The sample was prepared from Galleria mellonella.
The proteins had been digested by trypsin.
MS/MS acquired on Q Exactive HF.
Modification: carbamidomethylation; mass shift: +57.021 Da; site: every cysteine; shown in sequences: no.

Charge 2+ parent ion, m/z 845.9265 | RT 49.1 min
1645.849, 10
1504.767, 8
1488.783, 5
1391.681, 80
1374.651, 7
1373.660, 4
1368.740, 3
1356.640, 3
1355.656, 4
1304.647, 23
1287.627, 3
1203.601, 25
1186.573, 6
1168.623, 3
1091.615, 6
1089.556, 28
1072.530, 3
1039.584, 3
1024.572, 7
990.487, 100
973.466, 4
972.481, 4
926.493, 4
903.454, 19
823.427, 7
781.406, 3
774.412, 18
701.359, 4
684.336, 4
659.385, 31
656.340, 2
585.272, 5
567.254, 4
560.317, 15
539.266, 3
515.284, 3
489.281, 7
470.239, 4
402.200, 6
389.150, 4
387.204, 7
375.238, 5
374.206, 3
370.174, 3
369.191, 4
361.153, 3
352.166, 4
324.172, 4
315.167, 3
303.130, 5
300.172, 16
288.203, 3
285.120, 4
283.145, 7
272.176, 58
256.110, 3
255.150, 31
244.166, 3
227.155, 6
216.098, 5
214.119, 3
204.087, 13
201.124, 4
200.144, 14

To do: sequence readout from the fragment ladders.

A precursor at m/z 845.9265 with charge 2+ means a neutral mass of 1689.838 Da.

y fragments, read from the C-terminus, starting with one water and one proton (19.018):
y2 288.203: +269.185 = perhaps L/I + R (order unknown)
y3 375.238: +87.035 = S
y4 489.281: +114.043 = N
y5 560.317: +71.036 = A
y6 659.385: +99.068 = V
y7 774.412: +115.027 = D
y8 903.454: +129.042 = E
y9 990.487: +87.033 = S
y10 1089.556: +99.069 = V
y11 1203.601: +114.045 = N
y12 1304.647: +101.046 = T
y13 1391.681: +87.034 = S
y14 1504.767: +113.086 = L/I
The last y ion falls 186.08 short of MH+, which corresponds to W

Reading from the N-terminal end, the b series starts at a proton (1.007):
b2 300.172: +299.165 = perhaps L/I + W (order unknown)
b3 387.204: +87.032 = S
b? 701.359: +314.155 = perhaps K + W, or Q + W (order unknown)

Reading, N- to C-terminus: WLSTNVSEDVANS[269.185] (unresolved stretches are given as masses). L = Leu or Ile.

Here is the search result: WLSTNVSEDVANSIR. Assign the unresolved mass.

269.185 = IR (calculated 269.185)
Its calculated mass is 1689.832 Da, and the precursor gives 1689.838.

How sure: 0.99
Identified fragments: {"int LS": 201.12, "int NV": 214.12, "int TN": 216.10, "a2": 272.18, "int STN-H2O": 285.12, "y2": 288.20, "b2": 300.17, "int STN": 303.13, "int TNV": 315.17, "b3-H2O": 369.19, "y3": 375.24, "b3": 387.20, "int STNV": 402.20, "b4-H2O": 470.24, "y4": 489.28, "y5": 560.32, "b5-NH3": 585.27, "y6": 659.39, "b6-NH3": 684.34, "b6": 701.36, "y7": 774.41, "y8": 903.45, "y9-H2O": 972.48, "y9-NH3": 973.47, "y9": 990.49, "y10-NH3": 1072.53, "y10": 1089.56, "y11-NH3": 1186.57, "y11": 1203.60, "y12-NH3": 1287.63, "y12": 1304.65, "y13-H2O": 1373.66, "y13-NH3": 1374.65, "y13": 1391.68, "y14": 1504.77}